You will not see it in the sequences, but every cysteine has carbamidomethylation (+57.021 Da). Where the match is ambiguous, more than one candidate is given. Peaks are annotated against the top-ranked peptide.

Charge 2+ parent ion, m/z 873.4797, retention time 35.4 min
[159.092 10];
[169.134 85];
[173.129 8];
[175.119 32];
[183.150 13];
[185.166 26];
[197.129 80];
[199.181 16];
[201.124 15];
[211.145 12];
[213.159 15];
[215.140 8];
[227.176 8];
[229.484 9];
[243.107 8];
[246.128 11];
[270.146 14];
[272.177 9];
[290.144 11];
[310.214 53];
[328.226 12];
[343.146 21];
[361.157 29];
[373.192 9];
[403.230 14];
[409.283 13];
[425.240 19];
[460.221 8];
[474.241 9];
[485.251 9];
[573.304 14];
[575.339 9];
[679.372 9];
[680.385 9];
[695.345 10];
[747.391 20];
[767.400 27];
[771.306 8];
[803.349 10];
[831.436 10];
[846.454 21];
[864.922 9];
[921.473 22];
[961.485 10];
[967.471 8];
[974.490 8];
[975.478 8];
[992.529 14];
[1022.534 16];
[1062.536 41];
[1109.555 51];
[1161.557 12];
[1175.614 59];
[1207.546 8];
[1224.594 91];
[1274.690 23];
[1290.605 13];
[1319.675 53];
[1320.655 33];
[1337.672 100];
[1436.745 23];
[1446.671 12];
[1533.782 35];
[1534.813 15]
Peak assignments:
int. PV-CO: 169.134
y1: 175.119
int. LP-CO: 183.150
a2: 185.166
int. PV: 197.129
int. LL-CO: 199.181
int. LP: 211.145
b2: 213.159
int. LL: 227.176
int. NQ: 243.107
y2: 290.144
b3: 310.214
y3: 403.230
b4: 409.283
int. PVID: 425.240
y5: 679.372
y13++: 767.400
y7: 921.473
y8: 1022.534
y9: 1109.555
y10-NH3: 1207.546
y10: 1224.594
y11-H2O: 1319.675
y11-NH3: 1320.655
y11: 1337.672
y12: 1436.745
y13: 1533.782
Proposed peptides:
* VLPVIDSTNQYLLDR | 99%
Molecular formula: C78H128N20O25; Monoisotopic mass: 1744.9359 Da; Cleavages seen: 11 of 14; Peptide ends: one end was not made by the enzyme; Stretches of unproven order: V1-L2, N9-Q10, Y11-L12

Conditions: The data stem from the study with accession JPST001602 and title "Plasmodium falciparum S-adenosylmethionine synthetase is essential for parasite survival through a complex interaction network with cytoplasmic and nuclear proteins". enzyme=trypsin. MS/MS fragmentation: HCD.